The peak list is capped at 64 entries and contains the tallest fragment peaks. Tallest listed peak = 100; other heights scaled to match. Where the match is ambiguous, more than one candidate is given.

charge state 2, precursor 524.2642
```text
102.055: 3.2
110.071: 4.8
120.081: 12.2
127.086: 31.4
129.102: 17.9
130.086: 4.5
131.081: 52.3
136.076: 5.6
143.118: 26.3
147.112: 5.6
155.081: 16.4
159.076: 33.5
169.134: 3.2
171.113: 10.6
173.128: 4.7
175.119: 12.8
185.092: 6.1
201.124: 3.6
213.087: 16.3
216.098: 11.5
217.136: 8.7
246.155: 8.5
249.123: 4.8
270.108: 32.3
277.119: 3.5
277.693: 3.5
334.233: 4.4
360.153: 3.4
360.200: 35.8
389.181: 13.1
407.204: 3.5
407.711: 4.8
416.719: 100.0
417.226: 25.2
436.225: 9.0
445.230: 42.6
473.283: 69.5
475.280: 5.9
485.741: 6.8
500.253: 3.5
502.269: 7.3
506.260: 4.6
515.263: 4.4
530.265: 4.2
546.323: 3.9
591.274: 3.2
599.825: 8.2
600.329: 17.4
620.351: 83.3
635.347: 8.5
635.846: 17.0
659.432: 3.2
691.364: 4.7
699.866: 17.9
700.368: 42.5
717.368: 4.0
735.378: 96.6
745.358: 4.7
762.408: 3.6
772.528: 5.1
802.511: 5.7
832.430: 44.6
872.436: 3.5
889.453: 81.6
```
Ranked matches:
1. SAGPDFLNAR [0.99]
Formula: C45H70N14O15
Intensity explained: 71%
Bond coverage: 8 of 9
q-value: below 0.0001
Protein: DUF2851 family protein (Amuc_1121, B2UR62)
Location: 74-83
Species: Akkermansia muciniphila
Neutral mass: 1046.514 Da
Identified fragments:
  120.08 F immonium
  127.09 GP-CO internal
  131.08 a2
  155.08 GP internal
  159.08 b2
  175.12 y1
  185.09 PD-CO internal
  213.09 PD internal
  216.10 b3
  246.16 y2
  270.11 GPD internal
  360.15 PDF internal
  360.20 y3
  407.71 y7-H2O 2+
  416.72 y7 2+
  436.23 y8-H2O 2+
  445.23 y8 2+
  473.28 y4
  515.26 prec-H2O 2+
  620.35 y5
  717.37 y6-H2O
  735.38 y6
  832.43 y7
  889.45 y8

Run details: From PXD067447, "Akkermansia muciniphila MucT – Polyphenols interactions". Sample source (organism): Akkermansia muciniphila ATCC BAA-835. The sample: strain: MucT (ATCC BAA-835); material: cells; medium: basal medium; treatment: vehicle control; time: 12 h. Proteolysis: trypsin. Instrument: Orbitrap Exploris 480; fragmentation: HCD.